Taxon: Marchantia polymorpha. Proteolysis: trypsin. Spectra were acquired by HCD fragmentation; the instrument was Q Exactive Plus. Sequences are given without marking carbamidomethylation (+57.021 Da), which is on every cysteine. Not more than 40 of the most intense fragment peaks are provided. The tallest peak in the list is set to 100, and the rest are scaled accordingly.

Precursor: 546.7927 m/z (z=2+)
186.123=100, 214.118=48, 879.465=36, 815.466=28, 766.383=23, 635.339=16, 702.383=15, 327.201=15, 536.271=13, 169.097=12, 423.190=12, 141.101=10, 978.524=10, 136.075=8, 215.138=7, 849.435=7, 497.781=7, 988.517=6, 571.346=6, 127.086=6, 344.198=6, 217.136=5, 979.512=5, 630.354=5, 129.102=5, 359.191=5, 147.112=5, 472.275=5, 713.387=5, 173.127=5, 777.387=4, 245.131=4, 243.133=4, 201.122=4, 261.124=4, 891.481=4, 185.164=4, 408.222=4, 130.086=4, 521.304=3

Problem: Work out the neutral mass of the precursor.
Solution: The neutral mass is 1091.571 Da, from (m/z − 1.00728) × 2.

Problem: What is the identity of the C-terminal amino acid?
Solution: That is lysine (K).

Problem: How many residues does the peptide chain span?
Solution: Residue count: 9.

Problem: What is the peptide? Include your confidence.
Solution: NVLMVLM(+15.99)EK
Reliability: 0.99
Close rivals: none

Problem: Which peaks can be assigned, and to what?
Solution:
129.102: y1-H2O
130.086: y1-NH3
147.112: y1
186.123: a2
214.118: b2
217.136: int LM-CO
245.131: int LM
261.124: int LM(+15.99)
327.201: b3
344.198: int VLM
359.191: y3-CH4SO
423.190: y3
472.275: y4-CH4SO
536.271: y4
571.346: y5-CH4SO
635.339: y5
702.383: y6-CH4SO
766.383: y6
815.466: y7-CH4SO
879.465: y7
978.524: y8